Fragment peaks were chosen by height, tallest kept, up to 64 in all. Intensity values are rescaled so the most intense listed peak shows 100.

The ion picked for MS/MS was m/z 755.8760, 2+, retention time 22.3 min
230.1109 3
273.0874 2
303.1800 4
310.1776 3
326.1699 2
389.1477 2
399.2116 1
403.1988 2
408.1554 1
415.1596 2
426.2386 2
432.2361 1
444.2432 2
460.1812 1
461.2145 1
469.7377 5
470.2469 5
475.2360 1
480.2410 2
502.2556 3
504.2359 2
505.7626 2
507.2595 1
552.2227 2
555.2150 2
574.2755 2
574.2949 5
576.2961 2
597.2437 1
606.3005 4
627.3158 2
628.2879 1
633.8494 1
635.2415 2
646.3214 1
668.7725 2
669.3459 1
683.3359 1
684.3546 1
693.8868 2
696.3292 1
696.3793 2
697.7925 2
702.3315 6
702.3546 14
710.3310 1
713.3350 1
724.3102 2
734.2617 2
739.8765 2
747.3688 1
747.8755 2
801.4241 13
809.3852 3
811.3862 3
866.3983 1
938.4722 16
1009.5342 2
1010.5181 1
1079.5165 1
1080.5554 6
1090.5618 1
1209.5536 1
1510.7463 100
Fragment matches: {"303.1800": "y2+", "574.2949": "y5+", "702.3546": "y6+", "801.4241": "y7+", "938.4722": "y8+", "469.7377": "y8++", "1009.5342": "y9+", "1080.5554": "y10+", "606.3005": "y11++", "710.3310": "b7+", "809.3852": "b8+", "1079.5165": "b11+", "684.3546": "y6-H2O+", "747.3688": "prec-NH3++", "1510.7463": "prec+", "389.1477": "internal GEMA"}
Leading candidate: LGEMAAHVQAAEQR
ID confidence: confident, 99%
Modified residues: none; Molecular formula: C62H103N21O21S; Theoretical neutral mass: 1509.7358 Da; Backbone bonds with an ion: 9 of 13; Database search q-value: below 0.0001; Source protein: Localization factor PodJL (podJ, B8GXA0); Species: Caulobacter vibrioides; Residues the ladder does not order: L1-E3, Q13-R14

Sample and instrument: Sample species: Caulobacter vibrioides NA1000. The sample: strain: NA1000; material: whole cells. The enzyme used for digestion was trypsin. The mass spectrometer was timsTOF Pro.